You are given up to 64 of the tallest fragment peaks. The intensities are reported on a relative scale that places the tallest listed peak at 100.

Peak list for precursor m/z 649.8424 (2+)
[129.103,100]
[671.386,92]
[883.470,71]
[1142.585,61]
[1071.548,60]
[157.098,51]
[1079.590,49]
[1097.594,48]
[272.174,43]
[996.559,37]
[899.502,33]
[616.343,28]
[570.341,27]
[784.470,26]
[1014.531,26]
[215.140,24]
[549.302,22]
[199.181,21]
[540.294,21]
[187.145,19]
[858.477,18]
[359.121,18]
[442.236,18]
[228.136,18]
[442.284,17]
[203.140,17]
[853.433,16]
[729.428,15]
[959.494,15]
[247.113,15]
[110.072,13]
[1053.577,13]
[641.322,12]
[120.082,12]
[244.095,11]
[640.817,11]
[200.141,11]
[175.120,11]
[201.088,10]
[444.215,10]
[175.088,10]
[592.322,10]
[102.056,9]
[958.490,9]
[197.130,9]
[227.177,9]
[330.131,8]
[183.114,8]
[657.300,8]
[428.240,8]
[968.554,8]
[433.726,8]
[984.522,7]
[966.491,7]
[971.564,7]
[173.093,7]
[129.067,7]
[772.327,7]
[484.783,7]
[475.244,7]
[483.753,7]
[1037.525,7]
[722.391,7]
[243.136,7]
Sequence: GVAGDDITQGLPR (0.99)
Formula: C54H91N17O20; Calculated mass: 1297.6626 Da; Intensity explained: 51%; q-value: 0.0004; Protein: DNA-directed RNA polymerase subunit beta' (rpoC, A0A1M6LZ86); Position in protein: 899-911; Order taken from the database: G1-V2, G10-L11
Interpreted peaks:
[129.103,100] (a2)
[671.386,92] (y6)
[883.470,71] (?)
[1142.585,61] (y11)
[1071.548,60] (y10)
[157.098,51] (b2)
[1079.590,49] (?)
[1097.594,48] (?)
[272.174,43] (y2)
[996.559,37] (?)
[899.502,33] (y8)
[616.343,28] (?)
[570.341,27] (y5)
[784.470,26] (y7)
[1014.531,26] (y9)
[215.140,24] (internal IT)
[549.302,22] (?)
[199.181,21] (?)
[540.294,21] (?)
[187.145,19] (internal IT-CO)
[858.477,18] (?)
[359.121,18] (internal AGDD)
[442.236,18] (?)
[228.136,18] (b3)
[442.284,17] (y4)
[203.140,17] (?)
[853.433,16] (?)
[729.428,15] (?)
[959.494,15] (?)
[247.113,15] (?)
[110.072,13] (?)
[1053.577,13] (?)
[641.322,12] (parent-NH3(2+))
[120.082,12] (?)
[244.095,11] (internal AGD)
[640.817,11] (?)
[200.141,11] (a3)
[175.120,11] (y1)
[201.088,10] (?)
[444.215,10] (?)
[175.088,10] (?)
[592.322,10] (?)
[102.056,9] (?)
[958.490,9] (?)
[197.130,9] (internal IT-H2O)
[227.177,9] (?)
[330.131,8] (?)
[183.114,8] (?)
[657.300,8] (?)
[428.240,8] (?)
[968.554,8] (?)
[433.726,8] (?)
[984.522,7] (?)
[966.491,7] (?)
[971.564,7] (?)
[173.093,7] (?)
[129.067,7] (internal AG)
[772.327,7] (?)
[484.783,7] (?)
[475.244,7] (?)
[483.753,7] (?)
[1037.525,7] (?)
[722.391,7] (?)
[243.136,7] (?)

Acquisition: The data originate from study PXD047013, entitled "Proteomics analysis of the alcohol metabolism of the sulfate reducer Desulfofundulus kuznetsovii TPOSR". The sample under study is from Desulfofundulus sp. TPOSR. Conditions of this sample: strain: TPOSR (DSM 110707); genome: GCF_011393055.1; material: cells; time: mid-exponential phase. For digestion, trypsin was used. MS instrument: Orbitrap Exploris 480 | fragmentation: HCD.